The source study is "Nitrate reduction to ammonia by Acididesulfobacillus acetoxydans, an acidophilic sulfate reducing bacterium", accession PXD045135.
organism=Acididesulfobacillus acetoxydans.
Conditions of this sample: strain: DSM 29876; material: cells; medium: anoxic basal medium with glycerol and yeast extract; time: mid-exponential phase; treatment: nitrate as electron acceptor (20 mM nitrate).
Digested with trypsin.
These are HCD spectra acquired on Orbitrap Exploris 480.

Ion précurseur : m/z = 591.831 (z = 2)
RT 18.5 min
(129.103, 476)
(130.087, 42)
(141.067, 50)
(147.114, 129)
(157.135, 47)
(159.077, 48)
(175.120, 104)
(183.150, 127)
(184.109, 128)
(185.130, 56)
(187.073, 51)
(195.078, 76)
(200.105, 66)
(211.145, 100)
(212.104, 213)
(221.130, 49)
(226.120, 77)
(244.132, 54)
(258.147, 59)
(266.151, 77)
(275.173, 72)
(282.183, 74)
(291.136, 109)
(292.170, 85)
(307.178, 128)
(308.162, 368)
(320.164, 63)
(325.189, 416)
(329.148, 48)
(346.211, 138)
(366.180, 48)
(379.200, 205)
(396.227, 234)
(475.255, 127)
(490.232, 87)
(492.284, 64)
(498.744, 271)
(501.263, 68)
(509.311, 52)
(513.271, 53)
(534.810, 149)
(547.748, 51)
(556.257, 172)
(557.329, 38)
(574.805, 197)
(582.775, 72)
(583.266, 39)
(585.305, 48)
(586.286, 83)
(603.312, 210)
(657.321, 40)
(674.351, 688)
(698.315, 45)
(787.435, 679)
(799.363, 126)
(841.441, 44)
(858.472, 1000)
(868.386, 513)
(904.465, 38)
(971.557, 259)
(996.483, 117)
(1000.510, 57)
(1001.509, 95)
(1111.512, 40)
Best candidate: NPLALAQEAQK (secure)
Formula: C51H87N15O17; Calculated monoisotopic mass: 1181.6404 Da; Explained intensity: 70%; Bond coverage: 10 of 10; Source protein: nitrate reductase (quinone) (DEACI_1355, A0A8S0WF62); Residues: 653-663; Taxon: Acididesulfobacillus acetoxydans; Stretches of unproven order: none
Identified fragments:
- y1, 147.114
- y2, 275.173
- y3, 346.211
- y4, 475.255
- y5, 603.312
- y6, 674.351
- y7, 787.435
- y8, 858.472
- y9, 971.557
- y10^2, 534.810
- b2, 212.104
- b3, 325.189
- b4, 396.227
- b5, 509.311
- y1-H2O, 129.103
- y1-NH3, 130.087
- y2-NH3, 258.147
- y5-H2O, 585.305
- y5-NH3, 586.286
- y6-NH3, 657.321
- y8-NH3, 841.441
- b2-NH3, 195.078
- b3-H2O, 307.178
- b3-NH3, 308.162
- b4-NH3, 379.200
- b5-NH3, 492.284
- a2, 184.109
- int. LA-CO, 157.135
- int. PL-CO, 183.150
- int. LA, 185.130
- int. AQ, 200.105
- int. PL, 211.145
- int. PLA, 282.183
- int. AQE, 329.148